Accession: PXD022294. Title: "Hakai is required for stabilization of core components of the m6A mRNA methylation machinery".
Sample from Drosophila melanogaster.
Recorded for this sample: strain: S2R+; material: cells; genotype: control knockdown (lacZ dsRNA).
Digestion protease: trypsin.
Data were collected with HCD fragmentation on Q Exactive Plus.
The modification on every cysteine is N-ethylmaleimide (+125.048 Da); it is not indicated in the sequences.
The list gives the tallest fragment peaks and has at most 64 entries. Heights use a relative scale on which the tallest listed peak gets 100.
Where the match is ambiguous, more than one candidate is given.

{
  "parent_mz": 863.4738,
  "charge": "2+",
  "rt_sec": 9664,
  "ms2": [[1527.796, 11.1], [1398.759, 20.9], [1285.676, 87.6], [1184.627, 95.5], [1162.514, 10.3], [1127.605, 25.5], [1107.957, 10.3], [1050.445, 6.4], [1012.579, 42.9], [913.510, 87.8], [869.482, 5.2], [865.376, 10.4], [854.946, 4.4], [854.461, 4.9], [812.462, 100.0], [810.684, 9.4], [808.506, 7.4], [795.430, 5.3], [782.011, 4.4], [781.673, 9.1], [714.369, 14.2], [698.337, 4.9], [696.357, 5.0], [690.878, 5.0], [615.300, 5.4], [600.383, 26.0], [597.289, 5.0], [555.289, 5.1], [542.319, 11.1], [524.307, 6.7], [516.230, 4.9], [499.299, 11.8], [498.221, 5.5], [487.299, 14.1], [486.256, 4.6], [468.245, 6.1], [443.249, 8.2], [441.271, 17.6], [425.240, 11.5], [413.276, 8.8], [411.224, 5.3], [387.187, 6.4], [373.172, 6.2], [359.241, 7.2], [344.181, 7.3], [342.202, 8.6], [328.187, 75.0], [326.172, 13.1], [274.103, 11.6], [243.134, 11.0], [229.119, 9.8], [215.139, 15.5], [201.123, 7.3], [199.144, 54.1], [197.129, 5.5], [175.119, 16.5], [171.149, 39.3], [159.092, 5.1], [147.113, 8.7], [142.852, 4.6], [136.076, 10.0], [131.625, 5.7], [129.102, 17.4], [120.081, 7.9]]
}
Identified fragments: 175.119 [y1], 359.241 [y3], 487.299 [y4], 600.383 [y5], 812.462 [y7], 913.510 [y8], 1012.579 [y9], 1127.605 [y10], 1184.627 [y11], 1285.676 [y12], 1398.759 [y13], 1527.796 [y14], 199.144 [b2], 328.187 [b3], 441.271 [b4], 542.319 [b5], 714.369 [b7], 690.878 [y13-H2O²⁺], 524.307 [b5-H2O], 696.357 [b7-H2O], 795.430 [b8-H2O], 171.149 [a2], 413.276 [a4], 854.461 [precursor-H2O²⁺], 197.129 [internal-LT-H2O], 201.123 [internal-VT], 215.139 [internal-LT], 229.119 [internal-VE], 243.134 [internal-EL], 274.103 [internal-TGD], 326.172 [internal-PDI], 342.202 [internal-VEL], 344.181 [internal-ELT], 373.172 [internal-TGDV], 387.187 [internal-LTGD], 443.249 [internal-VELT]
First choice: VVELTGDVTPDIQAIR, very strong, 99%
Calculated monoisotopic mass: 1724.9309 Da; Mass error: +1.3 ppm; Share of listed intensity explained: 81%; Backbone bonds with an ion: 12 of 15; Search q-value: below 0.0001; Source protein: Obelus (obe, Q9VF56); Protein positions: 1415-1430; Residues the ladder does not order: P10-D11, A14-I15